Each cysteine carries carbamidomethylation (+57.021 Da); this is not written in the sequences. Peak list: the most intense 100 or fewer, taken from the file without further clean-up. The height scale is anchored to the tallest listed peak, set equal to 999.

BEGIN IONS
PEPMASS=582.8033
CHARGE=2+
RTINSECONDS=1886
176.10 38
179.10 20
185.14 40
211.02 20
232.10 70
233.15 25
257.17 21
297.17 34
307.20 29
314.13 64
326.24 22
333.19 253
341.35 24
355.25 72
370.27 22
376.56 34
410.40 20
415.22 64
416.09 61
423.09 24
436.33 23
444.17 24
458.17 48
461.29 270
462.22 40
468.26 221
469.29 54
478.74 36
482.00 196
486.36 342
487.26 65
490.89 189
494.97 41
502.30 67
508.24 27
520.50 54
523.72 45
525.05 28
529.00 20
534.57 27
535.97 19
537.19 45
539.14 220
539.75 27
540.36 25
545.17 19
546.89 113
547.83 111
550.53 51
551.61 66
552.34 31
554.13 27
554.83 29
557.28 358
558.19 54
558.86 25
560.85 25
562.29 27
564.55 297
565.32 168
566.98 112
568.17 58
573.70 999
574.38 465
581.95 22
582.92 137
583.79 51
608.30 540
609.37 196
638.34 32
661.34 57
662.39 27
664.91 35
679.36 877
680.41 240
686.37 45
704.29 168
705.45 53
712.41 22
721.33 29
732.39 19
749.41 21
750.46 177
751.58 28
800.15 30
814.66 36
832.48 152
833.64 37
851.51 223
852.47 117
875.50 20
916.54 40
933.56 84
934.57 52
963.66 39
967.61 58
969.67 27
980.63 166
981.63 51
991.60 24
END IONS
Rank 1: ALETAAFQTGR (99%)
Mods: none | Formula: C50H81N15O17 | Mass error: -1.2 ppm | Backbone bonds with an ion: 8 of 10 | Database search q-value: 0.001 | Observed mass: 1163.592 Da | Peptide ends: one end was not made by the enzyme
Annotated peaks:
b2 185.14
y2 232.10
b3 314.13
y3 333.19
b4 415.22
y4 461.29
y4 iso1 462.22
b5-H2O 468.26
b5-H2O iso1 469.29
y9-H2O²⁺ 482.00
b5 486.36
b5 iso1 487.26
y9²⁺ 490.89
b6 557.28
b6 iso1 558.19
precursor-H2O²⁺ 573.70
y5 608.30
y5 iso1 609.37
y6-H2O 661.34
y6 679.36
y6 iso1 680.41
b7-H2O 686.37
b7 704.29
b7 iso1 705.45
y7-H2O 732.39
y7 750.46
y7 iso1 751.58
b8 832.48
b8 iso1 833.64
y8 851.51
y8 iso1 852.47
b9-NH3 916.54
b9 933.56
b9 iso1 934.57
y9 980.63
y9 iso1 981.63

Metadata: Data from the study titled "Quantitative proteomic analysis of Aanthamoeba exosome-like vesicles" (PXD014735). The analysed material came from Acanthamoeba castellanii. Sample details: strain: ATCC 30010; material: extracellular vesicles from culture supernatant; medium: PYG medium (proteose peptone yeast extract glucose); extract: exosome-like vesicle protein, trypsin digest, desalted. Digestion protease: trypsin. For these measurements the instrument was LTQ Orbitrap and fragmentation was done by CID. Fragment m/z values are accurate only to about 0.5.